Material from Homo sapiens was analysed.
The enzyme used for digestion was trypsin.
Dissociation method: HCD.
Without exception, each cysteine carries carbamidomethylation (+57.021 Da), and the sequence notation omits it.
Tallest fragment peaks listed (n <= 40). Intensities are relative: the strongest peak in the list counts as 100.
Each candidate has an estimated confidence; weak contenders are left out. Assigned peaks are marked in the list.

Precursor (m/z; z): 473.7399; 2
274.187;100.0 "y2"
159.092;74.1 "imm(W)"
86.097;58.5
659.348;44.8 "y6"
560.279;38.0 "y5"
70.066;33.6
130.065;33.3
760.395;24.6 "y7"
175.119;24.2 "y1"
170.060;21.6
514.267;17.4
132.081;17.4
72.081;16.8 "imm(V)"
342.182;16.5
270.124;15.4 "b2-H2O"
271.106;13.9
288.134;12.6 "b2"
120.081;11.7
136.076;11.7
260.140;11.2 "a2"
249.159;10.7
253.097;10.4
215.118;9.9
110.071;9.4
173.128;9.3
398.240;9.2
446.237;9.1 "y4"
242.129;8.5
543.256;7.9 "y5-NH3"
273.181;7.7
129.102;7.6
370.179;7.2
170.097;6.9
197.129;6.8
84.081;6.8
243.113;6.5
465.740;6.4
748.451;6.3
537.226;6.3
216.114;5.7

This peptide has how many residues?
8 residues.

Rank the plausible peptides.
WTVNGDVR (very high, 99%)